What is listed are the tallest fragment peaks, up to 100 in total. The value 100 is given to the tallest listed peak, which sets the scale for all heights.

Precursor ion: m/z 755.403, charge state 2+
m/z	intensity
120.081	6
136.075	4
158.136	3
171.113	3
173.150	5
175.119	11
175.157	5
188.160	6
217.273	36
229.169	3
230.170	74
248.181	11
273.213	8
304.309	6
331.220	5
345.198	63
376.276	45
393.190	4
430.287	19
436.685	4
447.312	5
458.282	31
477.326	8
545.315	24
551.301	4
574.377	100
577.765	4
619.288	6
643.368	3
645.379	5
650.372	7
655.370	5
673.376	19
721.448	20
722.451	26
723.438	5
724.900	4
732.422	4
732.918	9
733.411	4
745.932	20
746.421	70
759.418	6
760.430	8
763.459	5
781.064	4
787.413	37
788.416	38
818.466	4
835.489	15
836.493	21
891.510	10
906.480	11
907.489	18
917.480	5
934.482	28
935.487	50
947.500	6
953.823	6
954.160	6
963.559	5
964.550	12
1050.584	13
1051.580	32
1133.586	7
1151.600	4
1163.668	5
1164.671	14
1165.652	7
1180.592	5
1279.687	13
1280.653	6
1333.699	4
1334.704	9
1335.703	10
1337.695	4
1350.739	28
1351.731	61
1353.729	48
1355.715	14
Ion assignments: intact tag at 230.170, y1 at 175.119, b10 at 1335.703, b6 at 891.510, b4 at 650.372, y5 at 619.288, b5 at 763.459, b1 at 331.220, y3 at 393.190, b3 at 551.301, immonium Y at 136.075
ID: [TMT6plex]-TGYVLQPESMR (0.90)
Modified residues: a TMT 6/10/11-plex tag on the N-terminus | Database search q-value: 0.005 | Protein's organism: Rattus norvegicus | Measured neutral mass: 1508.791 Da | Residues whose order the peaks leave open: G2-Y3, P7-E8, S9-M10
Apparently also in the isolation window: [TMT6plex]-DISQNFPTK[TMT6plex] [z=2] - y1 at 376.276, b2 at 458.282, y2 at 477.326, b3 at 545.315, y3 at 574.377, b4 at 673.376, y4 at 721.448, b5 at 787.413, y5 at 835.489, b6 at 934.482, y7 at 1050.584, y8 at 1163.668

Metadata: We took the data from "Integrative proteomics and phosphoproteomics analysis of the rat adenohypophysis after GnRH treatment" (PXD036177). This one is from Rattus norvegicus. Conditions of this sample: material: adenohypophysis; multiplexed conditions: negative control and GnRH (gonadorelin) treated. The protease here was trypsin. Fragment spectra were generated by HCD and measured on Q Exactive HF.